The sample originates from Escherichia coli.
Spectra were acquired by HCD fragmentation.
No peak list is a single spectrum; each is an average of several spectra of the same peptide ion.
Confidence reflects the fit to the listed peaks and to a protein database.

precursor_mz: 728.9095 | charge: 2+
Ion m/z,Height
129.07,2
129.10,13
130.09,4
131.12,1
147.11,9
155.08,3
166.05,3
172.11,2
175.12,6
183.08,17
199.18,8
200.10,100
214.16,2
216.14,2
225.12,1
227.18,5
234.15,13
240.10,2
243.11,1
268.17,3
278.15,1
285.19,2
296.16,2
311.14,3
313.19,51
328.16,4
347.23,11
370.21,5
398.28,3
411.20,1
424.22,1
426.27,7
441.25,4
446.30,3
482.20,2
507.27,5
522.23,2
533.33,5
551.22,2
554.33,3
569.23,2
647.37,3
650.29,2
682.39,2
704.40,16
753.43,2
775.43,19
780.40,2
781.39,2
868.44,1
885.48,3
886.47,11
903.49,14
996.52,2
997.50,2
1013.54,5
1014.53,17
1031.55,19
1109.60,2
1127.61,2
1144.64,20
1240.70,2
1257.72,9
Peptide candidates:
  AQIIQQAGNSVLSK: almost certain, 99%
Calculated monoisotopic mass: 1455.8045 Da
Residues whose order the peaks leave open: A1-Q2
Fragment annotation:
| m/z | ion |
|---|---|
| 129.07 | internal AG |
| 129.10 | y1-H2O |
| 130.09 | y1-NH3 |
| 147.11 | y1 |
| 172.11 | a2 |
| 183.08 | b2-NH3 |
| 199.18 | internal II-CO |
| 200.10 | b2 |
| 216.14 | y2-H2O |
| 227.18 | internal II |
| 234.15 | y2 |
| 243.11 | internal AGN |
| 285.19 | a3 |
| 296.16 | b3-NH3 |
| 313.19 | b3 |
| 328.16 | internal QQA |
| 347.23 | y3 |
| 370.21 | internal IQQ |
| 398.28 | a4 |
| 426.27 | b4 |
| 441.25 | internal IQQA |
| 446.30 | y4 |
| 507.27 | y10-H2O++ |
| 533.33 | y5 |
| 554.33 | b5 |
| 647.37 | y6 |
| 682.39 | b6 |
| 704.40 | y7 |
| 753.43 | b7 |
| 775.43 | y8 |
| 885.48 | y9-H2O |
| 886.47 | y9-NH3 |
| 903.49 | y9 |
| 1013.54 | y10-H2O |
| 1014.53 | y10-NH3 |
| 1031.55 | y10 |
| 1127.61 | y11-NH3 |
| 1144.64 | y11 |
| 1240.70 | y12-NH3 |
| 1257.72 | y12 |